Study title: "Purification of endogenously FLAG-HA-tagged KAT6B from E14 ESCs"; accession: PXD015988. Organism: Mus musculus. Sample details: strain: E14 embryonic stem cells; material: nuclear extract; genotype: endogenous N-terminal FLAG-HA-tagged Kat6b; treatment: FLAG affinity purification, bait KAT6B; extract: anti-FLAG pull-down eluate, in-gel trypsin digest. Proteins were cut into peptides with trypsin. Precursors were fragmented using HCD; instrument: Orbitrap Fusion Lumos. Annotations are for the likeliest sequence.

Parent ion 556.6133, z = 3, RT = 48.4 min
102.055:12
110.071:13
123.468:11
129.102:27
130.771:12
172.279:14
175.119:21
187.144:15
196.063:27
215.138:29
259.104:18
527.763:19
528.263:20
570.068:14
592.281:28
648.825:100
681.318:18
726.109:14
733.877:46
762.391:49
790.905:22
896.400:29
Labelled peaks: [(175.119, "y1 +R"), (527.763, "y8++"), (592.281, "y9++ +E"), (648.825, "y10++ +L"), (733.877, "y12++ +GI"), (762.391, "y13++ +G"), (790.905, "y14++ +G"), (259.104, "b4"), (102.055, "imm E"), (110.071, "imm H"), (528.263, "y8++ isotope")]
Call: SGGGILEERPLSHC[+57.0215]R - 0.99
Modified residues: carbamidomethylation on C14; Molecular formula: C68H114N24O23S; Theoretical neutral mass: 1666.8209 Da; Precursor error: -1.7 ppm; Explained intensity: 62%; Bonds covered: 8 of 14; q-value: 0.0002; Species: Mus musculus; Order taken from the database: E8-C14